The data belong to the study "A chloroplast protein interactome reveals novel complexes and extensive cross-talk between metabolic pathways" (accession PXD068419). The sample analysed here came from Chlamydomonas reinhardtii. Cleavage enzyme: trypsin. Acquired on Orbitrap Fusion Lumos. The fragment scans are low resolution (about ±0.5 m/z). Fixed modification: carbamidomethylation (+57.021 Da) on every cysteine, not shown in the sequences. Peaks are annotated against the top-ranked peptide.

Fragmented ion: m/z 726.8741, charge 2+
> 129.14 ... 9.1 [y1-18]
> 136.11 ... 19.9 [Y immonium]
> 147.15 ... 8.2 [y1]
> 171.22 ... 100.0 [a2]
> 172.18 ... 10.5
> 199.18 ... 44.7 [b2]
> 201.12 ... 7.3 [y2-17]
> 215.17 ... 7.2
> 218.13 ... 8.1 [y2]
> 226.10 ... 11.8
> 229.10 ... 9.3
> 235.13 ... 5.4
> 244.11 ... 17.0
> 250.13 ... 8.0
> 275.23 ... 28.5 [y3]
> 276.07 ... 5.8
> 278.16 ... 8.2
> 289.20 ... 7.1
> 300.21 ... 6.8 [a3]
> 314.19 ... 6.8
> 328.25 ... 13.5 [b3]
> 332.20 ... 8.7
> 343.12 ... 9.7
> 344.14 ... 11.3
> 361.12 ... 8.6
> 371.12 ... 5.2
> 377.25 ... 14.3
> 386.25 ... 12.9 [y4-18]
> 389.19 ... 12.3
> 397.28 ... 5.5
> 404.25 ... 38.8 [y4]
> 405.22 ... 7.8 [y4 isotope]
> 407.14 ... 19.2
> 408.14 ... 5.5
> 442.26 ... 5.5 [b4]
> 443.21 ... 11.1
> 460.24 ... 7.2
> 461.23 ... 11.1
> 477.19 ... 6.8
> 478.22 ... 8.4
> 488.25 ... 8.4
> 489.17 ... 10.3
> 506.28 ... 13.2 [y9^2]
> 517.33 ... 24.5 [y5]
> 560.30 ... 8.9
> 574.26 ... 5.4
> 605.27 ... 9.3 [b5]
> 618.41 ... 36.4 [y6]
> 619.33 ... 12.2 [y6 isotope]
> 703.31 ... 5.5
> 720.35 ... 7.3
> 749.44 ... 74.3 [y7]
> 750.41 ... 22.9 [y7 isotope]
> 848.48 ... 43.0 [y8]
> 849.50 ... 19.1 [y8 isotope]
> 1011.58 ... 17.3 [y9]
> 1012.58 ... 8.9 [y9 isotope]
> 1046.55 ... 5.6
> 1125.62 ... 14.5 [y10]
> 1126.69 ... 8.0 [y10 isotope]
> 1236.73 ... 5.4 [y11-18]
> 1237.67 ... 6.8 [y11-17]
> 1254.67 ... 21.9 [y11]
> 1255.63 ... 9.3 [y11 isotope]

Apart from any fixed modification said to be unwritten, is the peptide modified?
Modifications to report: none.

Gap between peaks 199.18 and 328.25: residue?
Observed 129.07, residue mass 129.04, matched to glutamate (E).

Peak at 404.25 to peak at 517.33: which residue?
The gap comes to 113.08. The residue that fits is leucine or isoleucine (L/I), residue mass 113.08.

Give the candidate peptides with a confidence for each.
VVENYVMTIEGAK (near certain, 99%)

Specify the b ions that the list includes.
b2, b3, b4 and b5.

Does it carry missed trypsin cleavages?
There are none.

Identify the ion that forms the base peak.
At m/z 171.22 the ion is a2, which denotes the first 2 residues (VV), charge 1+, minus CO.

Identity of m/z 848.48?
m/z 848.48 is labelled y8, which refers to the last 8 residues (VMTIEGAK), charge 1+.